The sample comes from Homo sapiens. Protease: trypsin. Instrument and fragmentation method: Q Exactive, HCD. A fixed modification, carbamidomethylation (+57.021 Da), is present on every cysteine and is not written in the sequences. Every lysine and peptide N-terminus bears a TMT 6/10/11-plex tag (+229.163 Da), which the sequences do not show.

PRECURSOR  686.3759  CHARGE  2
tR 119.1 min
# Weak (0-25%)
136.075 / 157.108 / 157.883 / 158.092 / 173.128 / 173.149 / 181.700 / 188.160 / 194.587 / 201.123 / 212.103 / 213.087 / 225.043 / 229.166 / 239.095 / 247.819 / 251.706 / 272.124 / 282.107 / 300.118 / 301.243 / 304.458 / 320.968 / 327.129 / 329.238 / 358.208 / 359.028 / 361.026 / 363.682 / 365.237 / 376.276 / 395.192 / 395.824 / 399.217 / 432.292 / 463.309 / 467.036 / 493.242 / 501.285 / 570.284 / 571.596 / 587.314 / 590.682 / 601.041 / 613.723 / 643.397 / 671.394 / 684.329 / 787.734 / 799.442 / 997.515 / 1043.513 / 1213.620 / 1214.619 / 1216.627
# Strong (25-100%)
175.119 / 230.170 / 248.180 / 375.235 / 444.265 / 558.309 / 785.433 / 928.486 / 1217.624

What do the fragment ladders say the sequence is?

From precursor m/z 686.3759 and charge 2+, the neutral mass comes to 1370.737 Da.

y ladder as read from the C-terminus, with water plus a proton (19.018) as the base:
y1 175.119: +156.101 = R
y3 375.235: +200.116 = tentatively L/I + S, or T + V, order unknown
y5 587.314: +212.079 = tentatively D + P, order unknown
y? 928.486: +341.172 = a gap, left open
y? 1043.513: +115.027 = D
Going from the last y ion to the whole peptide (MH+): 328.23 = V with the terminal +229.16

The b ladder begins at 1.007 (a proton) and is read from the N-terminus:
b1 329.238: +328.231 = V with the terminal +229.16
b2 444.265: +115.027 = D
b3 501.285: +57.020 = G
b4 558.309: +57.024 = G
b5 671.394: +113.085 = L/I
b6 785.433: +114.039 = N
b8 997.515: +212.082 = tentatively D + P, order unknown
Subtracting water and the last b ion from MH+: 356.22 = a gap, left open

Sequence with mass gaps: VDGGLN{212.082}{200.116}R. L = Leu or Ile.

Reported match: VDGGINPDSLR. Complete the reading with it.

212.082 Da is PD, whose residues add up to 212.080.
200.116 Da is SL, whose residues add up to 200.116.
The whole peptide comes to 1370.736 Da, against 1370.737 measured.

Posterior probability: 0.99
Peak annotations:
ion	m/z
y1	175.119
y3	375.235
y5	587.314
y9	928.486
y10	1043.513
b1	329.238
b2	444.265
b3	501.285
b4	558.309
b5	671.394
b6	785.433
b8	997.515
y1-H2O	157.108
y1-NH3	158.092
y3-NH3	358.208
y5-NH3	570.284
y6-NH3	684.329
a1	301.243
a5	643.397
internal SL-CO	173.128
internal SL	201.123
internal NP	212.103
internal PD	213.087
internal PDS-H2O	282.107
internal PDS	300.118
internal NPD	327.129
whole tag	230.170